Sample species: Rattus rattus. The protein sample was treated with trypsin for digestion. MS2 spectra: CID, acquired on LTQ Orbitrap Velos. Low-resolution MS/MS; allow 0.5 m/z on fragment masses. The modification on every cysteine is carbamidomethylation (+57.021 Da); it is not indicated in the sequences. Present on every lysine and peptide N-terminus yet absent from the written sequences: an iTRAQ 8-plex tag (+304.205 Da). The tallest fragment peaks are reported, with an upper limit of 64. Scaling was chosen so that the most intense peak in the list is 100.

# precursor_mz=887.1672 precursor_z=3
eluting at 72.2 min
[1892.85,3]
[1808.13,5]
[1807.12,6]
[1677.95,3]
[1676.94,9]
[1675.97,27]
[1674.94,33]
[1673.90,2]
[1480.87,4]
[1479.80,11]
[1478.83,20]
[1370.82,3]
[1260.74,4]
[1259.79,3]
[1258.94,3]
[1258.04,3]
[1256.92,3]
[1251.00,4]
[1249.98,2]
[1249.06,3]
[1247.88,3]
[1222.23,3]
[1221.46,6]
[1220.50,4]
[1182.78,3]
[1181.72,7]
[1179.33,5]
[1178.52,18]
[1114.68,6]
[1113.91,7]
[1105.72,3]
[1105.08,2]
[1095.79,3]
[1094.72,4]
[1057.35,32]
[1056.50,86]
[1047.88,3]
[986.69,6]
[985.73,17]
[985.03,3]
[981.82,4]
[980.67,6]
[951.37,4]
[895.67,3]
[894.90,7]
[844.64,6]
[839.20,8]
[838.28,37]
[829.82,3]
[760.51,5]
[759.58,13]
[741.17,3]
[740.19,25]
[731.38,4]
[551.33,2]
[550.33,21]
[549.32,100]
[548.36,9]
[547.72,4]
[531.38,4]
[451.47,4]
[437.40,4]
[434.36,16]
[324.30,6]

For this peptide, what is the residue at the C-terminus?
The residue is lysine (K).

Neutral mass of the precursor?
That works out to 2658.480 Da: (m/z − 1.00728) × 3.

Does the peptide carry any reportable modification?
None to report.

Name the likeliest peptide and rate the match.
EDPLIIPVPASENPFREK, 99%

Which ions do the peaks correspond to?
{"451.47": "y1", "980.67": "y5", "1094.72": "y6", "1478.83": "y10", "740.19": "y10²⁺", "1674.94": "y12", "838.28": "y12²⁺", "951.37": "y14²⁺", "1056.50": "y16²⁺", "1113.91": "y17²⁺", "434.36": "b1", "549.32": "b2", "759.58": "b4", "985.73": "b6", "1181.72": "b8", "531.38": "b2-H2O", "550.33": "b2+i", "760.51": "b4+i", "981.82": "y5+i", "986.69": "b6+i", "1095.79": "y6+i", "1182.78": "b8+i", "1479.80": "y10+i", "1675.97": "y12+i"}

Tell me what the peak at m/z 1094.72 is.
m/z 1094.72, ion y6, the last 6 residues (NPFREK), charge 1+.

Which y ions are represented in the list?
y1, y5, y6, y10, y12, y14, y16 and y17.

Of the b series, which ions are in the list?
b1, b2, b4, b6 and b8.

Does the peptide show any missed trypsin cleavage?
No cut occurred after R16, so the count is 1.